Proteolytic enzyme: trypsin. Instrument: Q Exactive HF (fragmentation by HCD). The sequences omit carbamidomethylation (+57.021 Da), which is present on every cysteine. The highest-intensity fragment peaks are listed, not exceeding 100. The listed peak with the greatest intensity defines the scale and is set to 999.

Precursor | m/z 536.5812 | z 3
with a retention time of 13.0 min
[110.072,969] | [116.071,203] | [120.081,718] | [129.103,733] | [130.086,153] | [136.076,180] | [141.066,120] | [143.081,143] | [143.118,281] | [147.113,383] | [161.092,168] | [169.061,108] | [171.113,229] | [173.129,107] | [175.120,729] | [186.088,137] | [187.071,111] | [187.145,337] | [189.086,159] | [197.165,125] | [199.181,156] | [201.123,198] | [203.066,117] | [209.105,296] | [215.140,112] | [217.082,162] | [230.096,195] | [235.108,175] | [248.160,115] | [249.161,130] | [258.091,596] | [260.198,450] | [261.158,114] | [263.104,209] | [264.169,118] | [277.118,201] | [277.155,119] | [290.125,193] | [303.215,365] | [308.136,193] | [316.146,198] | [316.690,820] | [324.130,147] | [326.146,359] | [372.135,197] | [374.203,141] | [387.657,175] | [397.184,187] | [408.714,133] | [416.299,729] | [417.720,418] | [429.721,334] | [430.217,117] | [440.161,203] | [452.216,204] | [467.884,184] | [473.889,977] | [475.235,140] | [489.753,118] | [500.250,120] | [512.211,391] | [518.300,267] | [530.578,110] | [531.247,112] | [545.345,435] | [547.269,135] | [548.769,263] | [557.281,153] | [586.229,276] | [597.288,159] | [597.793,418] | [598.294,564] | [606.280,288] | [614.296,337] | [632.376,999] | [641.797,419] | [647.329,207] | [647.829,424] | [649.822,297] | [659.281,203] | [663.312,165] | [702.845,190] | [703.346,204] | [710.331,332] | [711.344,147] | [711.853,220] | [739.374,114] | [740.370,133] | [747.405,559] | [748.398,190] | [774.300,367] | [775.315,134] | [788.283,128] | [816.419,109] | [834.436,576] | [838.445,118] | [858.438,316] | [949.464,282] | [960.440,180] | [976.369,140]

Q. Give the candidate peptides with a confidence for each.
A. STHADFDSDSELKR
How sure: near certain

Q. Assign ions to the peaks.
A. y5 632.376 | y12+++ 473.889 | immonium H 110.072 | y5++ 316.690 | y1 175.120 | y3 416.299 | immonium F 120.081 | y7 834.436 | y6 747.405 | y4 545.345 | y11++ 641.797 | y7++ 417.720 | b5 512.211 | b7 774.300 | y2 303.215 | b3 326.146 | y12++ 710.331 | internal HA 209.105 | y10++ 606.280 | y8 949.464 | y9++ 548.769 | internal DF 263.104 | b6 659.281 | b3-H2O 308.136 | b4 397.184 | b7++ 387.657 | internal DF-CO 235.108 | a2 161.092 | internal SE 217.082 | b2 189.086 | internal HAD 324.130 | y6++ 374.203 | y8++ 475.235 | b9 976.369 | y7-H2O++ 408.714 | y4-H2O++ 264.169 | internal DS 203.066 | internal AD 187.071 | precursor-H2O+++ 530.578 | y7-H2O 816.419